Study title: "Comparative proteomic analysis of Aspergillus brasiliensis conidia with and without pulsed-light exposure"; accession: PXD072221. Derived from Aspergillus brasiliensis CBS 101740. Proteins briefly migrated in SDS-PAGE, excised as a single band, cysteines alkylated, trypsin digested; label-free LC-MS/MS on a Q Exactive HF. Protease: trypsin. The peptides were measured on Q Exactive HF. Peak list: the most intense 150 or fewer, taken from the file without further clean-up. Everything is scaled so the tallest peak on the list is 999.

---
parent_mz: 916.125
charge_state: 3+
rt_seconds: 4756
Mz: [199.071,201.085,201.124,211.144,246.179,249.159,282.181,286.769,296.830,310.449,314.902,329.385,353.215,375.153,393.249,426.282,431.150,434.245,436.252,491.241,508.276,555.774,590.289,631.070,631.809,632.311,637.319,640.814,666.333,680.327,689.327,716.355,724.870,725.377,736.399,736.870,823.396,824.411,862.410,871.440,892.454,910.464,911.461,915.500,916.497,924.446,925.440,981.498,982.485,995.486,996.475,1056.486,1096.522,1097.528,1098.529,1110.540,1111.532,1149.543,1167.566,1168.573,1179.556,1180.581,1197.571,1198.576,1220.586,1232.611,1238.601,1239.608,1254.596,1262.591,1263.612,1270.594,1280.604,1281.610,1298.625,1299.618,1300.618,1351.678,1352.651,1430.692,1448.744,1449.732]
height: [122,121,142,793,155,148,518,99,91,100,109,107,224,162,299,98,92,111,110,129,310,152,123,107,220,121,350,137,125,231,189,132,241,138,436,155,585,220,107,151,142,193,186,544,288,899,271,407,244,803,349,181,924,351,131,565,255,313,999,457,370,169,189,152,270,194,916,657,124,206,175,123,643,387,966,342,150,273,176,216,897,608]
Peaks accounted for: [(246.179, "y2"), (393.249, "y3"), (508.276, "y4"), (637.319, "y5"), (823.396, "y6"), (924.446, "y7"), (995.486, "y8"), (1096.522, "y9"), (1167.566, "y10"), (1238.601, "y11"), (1351.678, "y12"), (1448.744, "y13"), (724.870, "y13^2"), (1179.556, "y22^2"), (736.399, "b6"), (910.464, "b8"), (981.498, "b9"), (1110.540, "b10"), (555.774, "b10^2"), (1197.571, "b11"), (1298.625, "b12"), (491.241, "y4-NH3"), (1149.543, "y10-H2O"), (1220.586, "y11-H2O"), (716.355, "y13-NH3^2"), (892.454, "b8-H2O"), (590.289, "b11-H2O^2"), (1280.604, "b12-H2O"), (640.814, "b12-H2O^2"), (689.327, "b13-H2O^2"), (201.085, "internal-AE"), (201.124, "internal-TV"), (211.144, "internal-PL"), (282.181, "internal-PLA"), (353.215, "internal-PLAA"), (725.377, "y13^2 M+1"), (911.461, "b8 M+1"), (1097.528, "y9 M+1"), (1098.529, "y9 M+2"), (1168.573, "y10 M+1"), (1198.576, "b11 M+1"), (1239.608, "y11 M+1"), (1281.610, "b12-H2O M+1"), (1299.618, "b12 M+1"), (1300.618, "b12 M+2")]
Proposed sequence: KPYFTVSSAESTPLAATATWEDFVK
Confidence: very strong, 99%
Mods: none
Theoretical neutral mass: 2745.3538 Da
Intensity explained: 72%
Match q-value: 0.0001
Source protein: Nucleoside phosphorylase domain-containing protein (ASPBRDRAFT_656341, A0A1L9V2I8)
Protein positions: 348-372
Precursor neutral mass: 2745.353 Da
Order not shown by the fragments: K1-Y3, F4-V6, V24-K25